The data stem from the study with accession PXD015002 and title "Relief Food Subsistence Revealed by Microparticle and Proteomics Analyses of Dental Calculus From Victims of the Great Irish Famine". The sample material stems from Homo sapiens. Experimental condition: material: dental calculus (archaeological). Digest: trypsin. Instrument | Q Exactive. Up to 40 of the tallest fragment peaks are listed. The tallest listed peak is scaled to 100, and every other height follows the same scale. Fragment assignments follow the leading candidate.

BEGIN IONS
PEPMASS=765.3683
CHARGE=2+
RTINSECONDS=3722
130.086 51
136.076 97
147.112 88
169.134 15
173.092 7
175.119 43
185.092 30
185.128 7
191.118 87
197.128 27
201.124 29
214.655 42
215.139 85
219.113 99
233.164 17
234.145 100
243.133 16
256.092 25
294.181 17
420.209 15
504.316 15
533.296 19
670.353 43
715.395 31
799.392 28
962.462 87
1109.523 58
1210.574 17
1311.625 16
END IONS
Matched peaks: 147.112 y1 +K, 234.145 y2 +S, 420.209 y4 +AD, 533.296 y5 +L, 670.353 y6 +H, 799.392 y7 +Q[Deamidated], 962.462 y8 +Y, 1109.523 y9 +F, 1210.574 y10 +T, 1311.625 y11 +T, 219.113 b2 +FA, 130.086 y1-NH3, 191.118 a2, 173.092 int. AT, 185.128 int. LA, 136.076 imm. Y
Candidate: FATTFYQ[Deamidated]HLADSK, probability 99%
PTMs: deamidation on Q7 | Elemental formula: C71H100N16O22 | Error: +1.5 ppm | Matched intensity: 68% | Cleavages seen: 10 of 12 | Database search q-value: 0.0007 | Protein: Antithrombin-III (SERPINC1, P01008) | Taxon: Homo sapiens | Measured neutral mass: 1528.722 Da